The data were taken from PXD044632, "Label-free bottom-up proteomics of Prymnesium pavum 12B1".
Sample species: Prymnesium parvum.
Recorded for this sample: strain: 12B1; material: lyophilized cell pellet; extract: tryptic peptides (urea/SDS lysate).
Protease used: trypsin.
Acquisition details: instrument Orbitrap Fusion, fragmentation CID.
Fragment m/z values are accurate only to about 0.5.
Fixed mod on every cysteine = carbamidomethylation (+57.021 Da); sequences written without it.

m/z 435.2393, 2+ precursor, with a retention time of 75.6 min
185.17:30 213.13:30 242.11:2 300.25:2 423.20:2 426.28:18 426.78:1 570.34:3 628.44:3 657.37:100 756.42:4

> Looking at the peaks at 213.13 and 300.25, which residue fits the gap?
The match is serine (S): gap 87.12, residue mass 87.03.

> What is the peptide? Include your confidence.
LVSFFEK, 99%

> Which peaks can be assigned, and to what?
| m/z | ion |
|---|---|
| 185.17 | a2 |
| 213.13 | b2 |
| 300.25 | b3 |
| 423.20 | y3 |
| 426.28 | precursor-H2O²⁺ |
| 570.34 | y4 |
| 657.37 | y5 |
| 756.42 | y6 |

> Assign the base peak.
The peak at m/z 657.37 is assigned to y5, which represents the last 5 residues (SFFEK), charge 1+.

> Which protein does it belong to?
PX domain-containing protein (AB1Y20_007771, A0AB34IUT6), residues 516 to 522.

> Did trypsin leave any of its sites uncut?
None were missed.

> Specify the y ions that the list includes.
y3, y4, y5 and y6.